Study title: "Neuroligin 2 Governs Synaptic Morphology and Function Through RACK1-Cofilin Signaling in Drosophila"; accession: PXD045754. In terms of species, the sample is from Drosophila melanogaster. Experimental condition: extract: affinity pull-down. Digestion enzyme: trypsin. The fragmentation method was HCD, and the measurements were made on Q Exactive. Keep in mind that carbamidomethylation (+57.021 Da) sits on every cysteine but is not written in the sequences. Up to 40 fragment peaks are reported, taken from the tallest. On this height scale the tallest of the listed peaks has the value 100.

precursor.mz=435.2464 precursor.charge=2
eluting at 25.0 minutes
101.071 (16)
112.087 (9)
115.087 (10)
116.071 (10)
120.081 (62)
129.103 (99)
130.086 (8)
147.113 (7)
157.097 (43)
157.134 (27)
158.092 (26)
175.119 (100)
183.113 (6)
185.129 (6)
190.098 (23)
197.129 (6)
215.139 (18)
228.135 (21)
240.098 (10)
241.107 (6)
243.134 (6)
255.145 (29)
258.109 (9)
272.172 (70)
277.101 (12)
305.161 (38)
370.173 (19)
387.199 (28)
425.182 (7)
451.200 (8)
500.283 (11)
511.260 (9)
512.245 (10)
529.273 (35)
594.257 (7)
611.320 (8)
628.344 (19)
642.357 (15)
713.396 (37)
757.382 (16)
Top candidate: GVAIQEPR [0.99]
Mass error: +1.8 ppm; Intensity explained: 63%; Bonds covered: 5 of 7; Protein: PTB domain-containing adapter protein ced-6 (ced-6, Q7JUY7); Location: 143-150
What each peak is: immonium Q (101.071) | immonium R-NH3 (112.087) | a2 (129.103) | b2 (157.097) | internal-AI-CO (157.134) | y1-NH3 (158.092) | y1 (175.119) | internal-AI (185.129) | b3 (228.135) | internal-QE-H2O (240.098) | y2-NH3 (255.145) | internal-QE (258.109) | y2 (272.172) | y4-H2O (511.260) | y4-NH3 (512.245) | y4 (529.273) | y5 (642.357) | y6 (713.396)